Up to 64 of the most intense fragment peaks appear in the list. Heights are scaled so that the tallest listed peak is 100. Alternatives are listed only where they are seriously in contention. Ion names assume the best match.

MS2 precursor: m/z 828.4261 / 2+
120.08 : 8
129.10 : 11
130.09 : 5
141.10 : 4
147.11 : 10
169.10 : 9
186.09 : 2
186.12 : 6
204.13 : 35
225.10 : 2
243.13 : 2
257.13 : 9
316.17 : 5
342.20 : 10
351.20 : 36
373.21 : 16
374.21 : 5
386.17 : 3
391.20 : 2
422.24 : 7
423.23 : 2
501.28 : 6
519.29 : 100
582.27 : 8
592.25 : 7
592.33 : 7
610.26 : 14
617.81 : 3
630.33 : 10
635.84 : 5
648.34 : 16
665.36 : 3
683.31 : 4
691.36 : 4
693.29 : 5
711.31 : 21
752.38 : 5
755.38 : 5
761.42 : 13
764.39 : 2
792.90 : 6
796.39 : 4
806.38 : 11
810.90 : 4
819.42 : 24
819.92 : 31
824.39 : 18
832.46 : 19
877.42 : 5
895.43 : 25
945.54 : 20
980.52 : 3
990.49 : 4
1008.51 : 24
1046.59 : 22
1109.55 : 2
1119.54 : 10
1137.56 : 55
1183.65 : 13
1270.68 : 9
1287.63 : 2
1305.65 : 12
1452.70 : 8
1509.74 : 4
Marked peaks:
* 120.08 = imm F
* 129.10 = y1-H2O
* 130.09 = y1-NH3
* 141.10 = internal PA-CO
* 147.11 = y1
* 169.10 = internal PA
* 186.12 = y2-H2O
* 204.13 = y2
* 225.10 = internal SH
* 243.13 = internal LE
* 316.17 = internal PAF
* 351.20 = y3
* 422.24 = y4
* 423.23 = internal HTLA
* 519.29 = y5
* 592.25 = b5-H2O
* 592.33 = y11(2+)
* 610.26 = b5
* 617.81 = b11(2+)
* 630.33 = y6-H2O
* 635.84 = y12(2+)
* 648.34 = y6
* 691.36 = y13-H2O(2+)
* 693.29 = b6-H2O
* 711.31 = b6
* 755.38 = b14(2+)
* 761.42 = y7
* 806.38 = b7-H2O
* 819.42 = precursor-H2O(2+)
* 819.92 = precursor-NH3(2+)
* 824.39 = b7
* 832.46 = y8
* 877.42 = b8-H2O
* 895.43 = b8
* 945.54 = y9
* 980.52 = a9
* 990.49 = b9-H2O
* 1008.51 = b9
* 1046.59 = y10
* 1119.54 = b10-H2O
* 1137.56 = b10
* 1183.65 = y11
* 1270.68 = y12
* 1287.63 = b12-H2O
* 1305.65 = b12
* 1452.70 = b13
* 1509.74 = b14
Interpretation: [+43.0058]-GRESHTLALEPAFGK
P(correct): 90%
Formula: C72H114N22O23
Explained intensity: 88%
Cleavages seen: 12 of 14
Observed mass: 1654.838 Da
Residues whose order the peaks leave open: G1-E3

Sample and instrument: Species sampled: Homo sapiens. Fragmentation by HCD.